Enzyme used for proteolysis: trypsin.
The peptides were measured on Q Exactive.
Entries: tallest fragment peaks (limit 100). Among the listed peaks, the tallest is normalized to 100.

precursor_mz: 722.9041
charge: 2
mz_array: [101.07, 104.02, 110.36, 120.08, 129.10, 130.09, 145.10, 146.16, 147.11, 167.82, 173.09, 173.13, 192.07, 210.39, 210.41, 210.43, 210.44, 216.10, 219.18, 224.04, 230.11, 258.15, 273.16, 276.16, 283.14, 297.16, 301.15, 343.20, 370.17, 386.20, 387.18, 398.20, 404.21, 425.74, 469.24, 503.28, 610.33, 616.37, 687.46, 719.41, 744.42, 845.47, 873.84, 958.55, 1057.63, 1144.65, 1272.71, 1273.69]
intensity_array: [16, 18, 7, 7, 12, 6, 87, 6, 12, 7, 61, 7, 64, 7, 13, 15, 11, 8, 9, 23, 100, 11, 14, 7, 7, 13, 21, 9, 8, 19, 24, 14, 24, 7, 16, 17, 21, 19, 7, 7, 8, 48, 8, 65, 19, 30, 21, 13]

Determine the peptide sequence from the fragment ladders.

Precursor at m/z 722.9041 and 2+, hence neutral mass 1443.794 Da.

y series, C-terminal residue first, counted from water plus a proton (19.018):
y1 147.11: +128.09 = K
y2 276.16: +129.05 = E
y3 404.21: +128.05 = Q
y4 503.28: +99.07 = V
y5 616.37: +113.09 = L/I
y6 744.42: +128.05 = Q
y7 845.47: +101.05 = T
y8 958.55: +113.08 = L/I
y9 1057.63: +99.08 = V
y10 1144.65: +87.02 = S
y? 1272.71: +128.06 = possibly Q, or A + G
Delta (MH+ - last y): 172.09 = possibly A + T

The b ions, taken from the N-terminus, build up from a proton (1.007):
b2 173.09: +172.08 = possibly A + T
b3 230.11: +57.02 = G
b4 301.15: +71.04 = A

From these steps alone: (172.08 Da)GASVLTQLVQEK. L stands for leucine or isoleucine, which have the same mass.

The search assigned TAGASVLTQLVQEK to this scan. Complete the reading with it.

172.08 Da is TA, whose residues add up to 172.085.
The peptide's calculated mass is 1443.793 Da.

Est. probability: 0.99
Assignments:
y1	147.11
y2	276.16
y3	404.21
y4	503.28
y5	616.37
y6	744.42
y7	845.47
y8	958.55
y9	1057.63
y10	1144.65
y12	1272.71
b2	173.09
b3	230.11
b4	301.15
y1-H2O	129.10
y1-NH3	130.09
y2-H2O	258.15
y3-H2O	386.20
y3-NH3	387.18
b4-H2O	283.14
b5-H2O	370.17
b6-H2O	469.24
a2	145.10
a4	273.16
int. GAS	216.10
imm Q	101.07